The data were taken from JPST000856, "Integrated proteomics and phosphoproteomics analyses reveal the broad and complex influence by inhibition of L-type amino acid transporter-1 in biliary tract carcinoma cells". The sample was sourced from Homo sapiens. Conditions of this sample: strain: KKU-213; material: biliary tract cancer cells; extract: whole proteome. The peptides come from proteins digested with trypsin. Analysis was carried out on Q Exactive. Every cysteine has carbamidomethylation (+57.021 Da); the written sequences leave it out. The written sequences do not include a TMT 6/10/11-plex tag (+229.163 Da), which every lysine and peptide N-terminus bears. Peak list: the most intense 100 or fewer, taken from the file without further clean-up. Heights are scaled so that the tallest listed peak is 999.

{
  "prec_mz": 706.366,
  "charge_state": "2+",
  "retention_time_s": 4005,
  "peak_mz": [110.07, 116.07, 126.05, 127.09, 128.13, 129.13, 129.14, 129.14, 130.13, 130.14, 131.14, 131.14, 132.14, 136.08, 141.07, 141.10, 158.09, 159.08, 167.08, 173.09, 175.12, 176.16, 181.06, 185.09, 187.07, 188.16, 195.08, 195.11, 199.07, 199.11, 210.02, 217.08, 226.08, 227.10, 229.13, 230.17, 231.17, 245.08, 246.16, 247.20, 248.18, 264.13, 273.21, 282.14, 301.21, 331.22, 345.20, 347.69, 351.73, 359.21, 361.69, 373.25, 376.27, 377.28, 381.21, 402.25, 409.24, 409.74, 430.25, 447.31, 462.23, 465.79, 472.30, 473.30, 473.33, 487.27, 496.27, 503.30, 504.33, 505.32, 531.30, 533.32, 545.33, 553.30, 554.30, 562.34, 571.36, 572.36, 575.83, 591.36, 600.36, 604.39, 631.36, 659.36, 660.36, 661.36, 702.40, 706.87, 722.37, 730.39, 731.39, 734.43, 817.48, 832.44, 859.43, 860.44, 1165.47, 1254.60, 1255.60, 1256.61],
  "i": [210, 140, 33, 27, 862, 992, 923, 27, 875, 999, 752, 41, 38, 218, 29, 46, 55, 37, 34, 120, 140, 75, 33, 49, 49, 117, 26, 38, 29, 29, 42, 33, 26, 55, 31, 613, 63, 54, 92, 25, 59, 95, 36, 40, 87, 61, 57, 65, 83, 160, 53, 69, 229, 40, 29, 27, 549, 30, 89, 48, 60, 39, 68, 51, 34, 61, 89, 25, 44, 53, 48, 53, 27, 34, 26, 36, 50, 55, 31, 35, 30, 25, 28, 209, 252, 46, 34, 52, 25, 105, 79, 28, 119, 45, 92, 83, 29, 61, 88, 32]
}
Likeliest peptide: AETQAEPPSVGP
Confidence: 99%
PTMs: only the fixed ones
Matched intensity: 60%
Cleavages seen: 8 of 11
Annotated peaks: 116.07 = y1 | 128.13 = reporter ion | 129.13 = reporter ion | 129.14 = reporter ion | 129.14 = reporter ion | 130.13 = reporter ion | 130.14 = reporter ion | 131.14 = reporter ion | 131.14 = reporter ion | 132.14 = reporter ion 13C | 173.09 = y2 | 230.17 = whole tag | 231.17 = whole tag 13C | 273.21 = a1 | 301.21 = b1 | 402.25 = a2 | 430.25 = b2 | 503.30 = a3 | 531.30 = b3 | 553.30 = y6 | 554.30 = y6 13C | 631.36 = a4 | 659.36 = b4 | 702.40 = a5 | 730.39 = b5 | 731.39 = b5 13C | 859.43 = b6 | 860.44 = b6 13C